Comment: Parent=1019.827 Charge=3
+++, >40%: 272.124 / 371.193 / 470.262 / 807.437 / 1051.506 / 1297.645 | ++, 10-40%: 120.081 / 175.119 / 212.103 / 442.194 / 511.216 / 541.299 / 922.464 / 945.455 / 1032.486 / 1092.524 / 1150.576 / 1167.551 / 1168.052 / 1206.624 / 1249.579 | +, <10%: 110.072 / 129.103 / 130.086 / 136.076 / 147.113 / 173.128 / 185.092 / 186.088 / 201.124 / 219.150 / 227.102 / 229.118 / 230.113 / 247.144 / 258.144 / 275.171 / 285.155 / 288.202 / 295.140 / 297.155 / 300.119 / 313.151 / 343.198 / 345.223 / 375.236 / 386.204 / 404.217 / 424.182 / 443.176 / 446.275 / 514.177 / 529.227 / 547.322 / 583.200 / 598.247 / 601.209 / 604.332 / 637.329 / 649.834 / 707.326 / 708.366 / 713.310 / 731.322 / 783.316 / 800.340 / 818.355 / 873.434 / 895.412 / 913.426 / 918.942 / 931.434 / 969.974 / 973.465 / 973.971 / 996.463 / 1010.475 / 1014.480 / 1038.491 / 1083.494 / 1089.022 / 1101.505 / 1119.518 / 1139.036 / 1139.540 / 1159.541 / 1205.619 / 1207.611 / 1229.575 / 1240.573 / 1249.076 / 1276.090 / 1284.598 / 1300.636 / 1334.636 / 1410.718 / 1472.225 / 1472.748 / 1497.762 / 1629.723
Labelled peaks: 175.119 y1 +R; 288.202 y2 +L; 375.236 y3 +S; 446.275 y4 +A; 547.322 y5 +T; 807.437 y7 +PY; 922.464 y8 +D; 1051.506 y9 +E; 1150.576 y10 +V; 1297.645 y11 +F; 1410.718 y12 +I; 1497.762 y13 +S; 969.974 y17++; 230.113 b2 +QT; 731.322 b7; 818.355 b8 +S; 931.434 b9 +L; 1032.486 b10 +T; 1119.518 b11 +S; 212.103 b2-H2O; 514.177 b5-NH3; 601.209 b6-NH3; 713.310 b7-H2O; 800.340 b8-H2O; 913.426 b9-H2O; 1014.480 b10-H2O; 1101.505 b11-H2O; 1629.723 b16-H2O; 173.128 SL-CO internal; 185.092 SP internal; 201.124 SL internal; 219.150 FV-CO internal; 229.118 VE internal; 247.144 FV internal; 295.140 PNT-H2O internal; 313.151 PNT internal; 442.194 PNTE internal; 529.227 PNTES internal; 120.081 immonium F; 136.076 immonium Y
Candidates, best first: {"QTADDSLSLTSPNTESIFVEDPYTASLR": "confident, 99%"}
Elemental formula: C131H205N33O51
Theoretical neutral mass: 3056.4462 Da
Observed mass: 3056.459 Da
Stretches of unproven order: Q1-T2, A3-L7, P12-E15, P22-Y23

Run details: The material is from Homo sapiens. Experimental condition: material: bladder tissue; method: LC-MS/MS, Q Exactive HF. Protein digestion was performed with trypsin. Fragmentation used: HCD.